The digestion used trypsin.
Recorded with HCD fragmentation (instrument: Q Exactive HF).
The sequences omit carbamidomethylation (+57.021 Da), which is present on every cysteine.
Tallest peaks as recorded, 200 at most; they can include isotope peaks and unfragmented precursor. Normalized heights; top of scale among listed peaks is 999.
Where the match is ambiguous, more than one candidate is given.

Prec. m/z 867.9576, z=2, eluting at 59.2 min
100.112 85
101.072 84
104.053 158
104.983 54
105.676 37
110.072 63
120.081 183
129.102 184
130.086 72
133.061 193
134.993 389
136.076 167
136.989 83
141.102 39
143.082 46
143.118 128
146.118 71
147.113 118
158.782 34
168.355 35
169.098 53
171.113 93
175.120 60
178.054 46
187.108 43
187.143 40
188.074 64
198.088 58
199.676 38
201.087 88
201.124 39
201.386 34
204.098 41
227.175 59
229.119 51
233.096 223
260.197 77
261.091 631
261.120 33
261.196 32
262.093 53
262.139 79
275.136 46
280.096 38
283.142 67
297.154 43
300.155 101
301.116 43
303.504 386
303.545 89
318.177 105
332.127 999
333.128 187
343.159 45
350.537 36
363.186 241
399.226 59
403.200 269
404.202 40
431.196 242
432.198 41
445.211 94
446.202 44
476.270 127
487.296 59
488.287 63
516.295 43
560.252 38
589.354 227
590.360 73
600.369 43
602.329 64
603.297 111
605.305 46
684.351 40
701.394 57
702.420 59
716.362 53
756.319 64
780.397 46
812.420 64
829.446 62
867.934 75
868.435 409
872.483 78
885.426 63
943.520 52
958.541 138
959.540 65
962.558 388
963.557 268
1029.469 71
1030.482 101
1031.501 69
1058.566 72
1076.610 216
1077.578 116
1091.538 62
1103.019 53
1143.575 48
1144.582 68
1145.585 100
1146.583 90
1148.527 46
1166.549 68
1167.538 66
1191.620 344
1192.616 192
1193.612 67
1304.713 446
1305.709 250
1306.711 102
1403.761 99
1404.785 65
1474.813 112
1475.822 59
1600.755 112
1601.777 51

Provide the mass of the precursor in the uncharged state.
1733.901 Da = 2 × (m/z − 1.00728).

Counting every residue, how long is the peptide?
Peptide length = 15 residues.

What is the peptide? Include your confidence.
#1 MEAVLDNPYILITDK (very strong, 99%)

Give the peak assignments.
b3 332.127; b2 261.091; y11 1304.713; y8 962.558; y10 1191.620; a4 403.200; y8 isotope 963.557; y11 isotope 1305.709; b4 431.196; y3 363.186; y5 589.354; a2 233.096; y9 1076.610; y10 isotope 1192.616; b3 isotope 333.128; y1-H2O 129.102; immonium Y 136.076; immonium M 104.053; internal-AV-CO 143.118; y4 476.270; y1 147.113; y13 1474.813; y11 2nd isotope 1306.711; internal-EAV 300.155; y12 1403.761; internal-AV 171.113; internal-EA 201.087; y2 262.139; y5 isotope 590.360; y1-NH3 130.086; y10 2nd isotope 1193.612; b7-NH3 756.319; internal-IL 227.175; internal-AVLD 399.226; y13 isotope 1475.822; b2 isotope 262.093; internal-LD 229.119; internal-LDN 343.159; b4 isotope 432.198; a4 isotope 404.202; internal-LD-CO 201.124

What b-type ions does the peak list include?
b2, b3 and b4.

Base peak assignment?
It is b3 at m/z 332.127: the first 3 residues (MEA), charge 1+.

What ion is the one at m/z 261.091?
What appears at m/z 261.091 is b2, namely the first 2 residues (ME), charge 1+.